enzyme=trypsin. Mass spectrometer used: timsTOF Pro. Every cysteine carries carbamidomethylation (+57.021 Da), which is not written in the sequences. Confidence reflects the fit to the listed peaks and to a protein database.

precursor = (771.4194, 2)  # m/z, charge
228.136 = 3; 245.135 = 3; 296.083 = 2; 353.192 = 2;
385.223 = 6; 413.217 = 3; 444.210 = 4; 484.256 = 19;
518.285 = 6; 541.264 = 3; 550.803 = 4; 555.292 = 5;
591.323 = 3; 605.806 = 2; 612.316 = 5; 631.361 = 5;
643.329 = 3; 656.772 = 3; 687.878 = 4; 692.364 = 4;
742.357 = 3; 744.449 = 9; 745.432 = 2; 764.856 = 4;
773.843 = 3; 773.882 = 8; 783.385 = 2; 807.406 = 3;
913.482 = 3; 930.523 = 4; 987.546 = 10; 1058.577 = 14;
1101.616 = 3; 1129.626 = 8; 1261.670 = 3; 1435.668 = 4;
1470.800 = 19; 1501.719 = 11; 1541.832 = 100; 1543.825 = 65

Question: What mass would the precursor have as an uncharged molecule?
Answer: M = (m/z − 1.00728) × 2 = 1540.824 Da.

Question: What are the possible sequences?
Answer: APIMAAGWILIEEK 99%

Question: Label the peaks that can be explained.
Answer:
ion	m/z
y4	518.285
y5	631.361
y6	744.449
y7	930.523
y8	987.546
y9	1058.577
y10	1129.626
y13	1470.800
b4	413.217
b5	484.256
b6	555.292
b7	612.316
y7-17	913.482
a4	385.223
precursor	1541.832